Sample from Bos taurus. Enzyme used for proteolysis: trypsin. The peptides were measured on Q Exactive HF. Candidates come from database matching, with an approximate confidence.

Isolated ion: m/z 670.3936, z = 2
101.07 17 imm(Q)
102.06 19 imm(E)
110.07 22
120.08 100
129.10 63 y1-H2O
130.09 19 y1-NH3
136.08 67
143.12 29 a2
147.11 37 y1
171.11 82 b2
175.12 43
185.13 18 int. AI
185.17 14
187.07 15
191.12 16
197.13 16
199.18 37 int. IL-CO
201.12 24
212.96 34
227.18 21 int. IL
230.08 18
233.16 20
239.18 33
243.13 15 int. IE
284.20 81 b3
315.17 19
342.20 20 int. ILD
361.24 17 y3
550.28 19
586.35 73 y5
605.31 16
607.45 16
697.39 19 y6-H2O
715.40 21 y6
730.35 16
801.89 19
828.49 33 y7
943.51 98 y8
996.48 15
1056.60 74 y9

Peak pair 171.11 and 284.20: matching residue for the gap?
Taking the difference yields 113.09, in agreement with leucine or isoleucine (L/I), residue mass 113.08.

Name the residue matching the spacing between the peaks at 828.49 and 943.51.
The peaks are 115.02 apart, matching aspartate (D) with residue mass 115.03.

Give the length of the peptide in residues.
It has 12 residues.

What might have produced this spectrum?
VAILDIEPQTLK
Reliability: confident, 99%

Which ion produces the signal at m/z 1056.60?
mz=1056.60; ion=y9; description=the last 9 residues (LDIEPQTLK), charge 1+

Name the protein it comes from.
55 kDa erythrocyte membrane protein (MPP1, Q17QN6), residues 375 to 386.

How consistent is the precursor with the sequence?
Calc. m/z 670.3952, error -2.4 ppm.